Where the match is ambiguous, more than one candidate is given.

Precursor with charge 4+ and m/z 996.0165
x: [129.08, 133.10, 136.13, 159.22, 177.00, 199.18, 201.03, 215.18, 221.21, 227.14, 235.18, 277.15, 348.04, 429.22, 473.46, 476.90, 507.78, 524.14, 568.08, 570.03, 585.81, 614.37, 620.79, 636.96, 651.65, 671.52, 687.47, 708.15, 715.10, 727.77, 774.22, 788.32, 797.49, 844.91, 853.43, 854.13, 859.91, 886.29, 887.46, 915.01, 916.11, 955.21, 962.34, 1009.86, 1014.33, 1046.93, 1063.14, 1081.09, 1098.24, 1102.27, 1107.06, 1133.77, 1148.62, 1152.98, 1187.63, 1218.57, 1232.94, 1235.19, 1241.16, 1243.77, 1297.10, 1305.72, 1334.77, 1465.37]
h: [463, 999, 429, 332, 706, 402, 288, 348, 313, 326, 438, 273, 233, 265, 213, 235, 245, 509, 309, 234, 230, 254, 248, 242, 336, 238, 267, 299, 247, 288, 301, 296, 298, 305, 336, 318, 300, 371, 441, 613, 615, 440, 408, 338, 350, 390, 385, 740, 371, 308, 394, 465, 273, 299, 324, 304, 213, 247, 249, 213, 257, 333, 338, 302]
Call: SFLESLGSDQAKDSQLIGQFGVGFYSAFIVADKVTVR isolated at M+1 (90%)
Modified residues: none
Chemical formula: C181H279N45O56
Matched intensity: 21%
Bonds covered: 11 of 36
What each peak is: 788.32: y7; 887.46: y8; 1218.57: y11; 1305.72: y12; 915.01: y17²⁺; 1081.09: y20²⁺; 1102.27: y31³⁺; 235.18: b2; 348.04: b3; 797.49: b15²⁺; 854.13: b16²⁺; 136.13: imm(Y)

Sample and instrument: The proteins underwent trypsin digestion. MS/MS on Orbitrap Fusion, fragmentation by HCD. Fragment tolerance: 0.5 m/z.